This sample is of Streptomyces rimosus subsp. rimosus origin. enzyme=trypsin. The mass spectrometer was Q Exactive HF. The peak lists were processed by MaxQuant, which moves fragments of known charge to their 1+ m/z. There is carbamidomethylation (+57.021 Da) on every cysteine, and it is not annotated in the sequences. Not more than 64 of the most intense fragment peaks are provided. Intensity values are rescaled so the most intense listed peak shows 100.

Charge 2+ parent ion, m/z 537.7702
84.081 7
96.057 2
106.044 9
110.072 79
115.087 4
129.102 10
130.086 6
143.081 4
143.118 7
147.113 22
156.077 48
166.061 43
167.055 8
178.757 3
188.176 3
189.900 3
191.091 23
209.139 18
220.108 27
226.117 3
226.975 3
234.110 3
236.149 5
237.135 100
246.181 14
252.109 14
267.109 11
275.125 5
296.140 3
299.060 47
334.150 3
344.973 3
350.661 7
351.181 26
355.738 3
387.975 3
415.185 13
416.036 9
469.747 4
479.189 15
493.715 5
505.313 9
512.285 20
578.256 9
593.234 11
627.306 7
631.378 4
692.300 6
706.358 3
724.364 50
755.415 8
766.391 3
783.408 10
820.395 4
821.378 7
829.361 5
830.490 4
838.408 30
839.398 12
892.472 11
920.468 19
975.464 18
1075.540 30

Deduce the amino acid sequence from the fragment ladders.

In neutral form, the 2+ precursor at m/z 537.7702 has a mass of 1073.526 Da.

y ladder as read from the C-terminus, with water plus a proton (19.018) as the base:
y1 147.113: +128.095 = K
y2 246.181: +99.068 = V
y4 512.285: +266.104 = a gap consistent with E + H
y5 627.306: +115.021 = D
y6 724.364: +97.058 = P
y7 838.408: +114.044 = N
y8 975.464: +137.056 = H
Taking the last y ion from MH+ leaves 99.07 = V

The b ions, taken from the N-terminus, build up from a proton (1.007):
b2 237.135: +236.128 = a gap consistent with H + V
b3 351.181: +114.046 = N
b 829.361: +478.180 = a gap of unknown composition
Gap between the last b ion and the whole peptide (MH+, less water): 227.16 = a gap consistent with K + V

Combined: VHNPD[266.104]VK. These steps give only the mass of each gap.

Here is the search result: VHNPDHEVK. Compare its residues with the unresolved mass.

HE weighs 266.102, for the gap of 266.104.
Calculated mass 1073.525 Da; observed 1073.526 Da.

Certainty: 99%
Peaks accounted for: 147.113 -> y1 | 246.181 -> y2 | 512.285 -> y4 | 627.306 -> y5 | 724.364 -> y6 | 838.408 -> y7 | 975.464 -> y8 | 237.135 -> b2 | 351.181 -> b3 | 350.661 -> b6++ | 829.361 -> b7 | 415.185 -> b7++ | 129.102 -> y1-H2O | 130.086 -> y1-NH3 | 706.358 -> y6-H2O | 820.395 -> y7-H2O | 821.378 -> y7-NH3 | 334.150 -> b3-NH3 | 209.139 -> a2 | 252.109 -> int. HN | 267.109 -> int. HE | 479.189 -> int. PDHE | 578.256 -> int. PDHEV | 84.081 -> K-NH3 immonium | 110.072 -> H immonium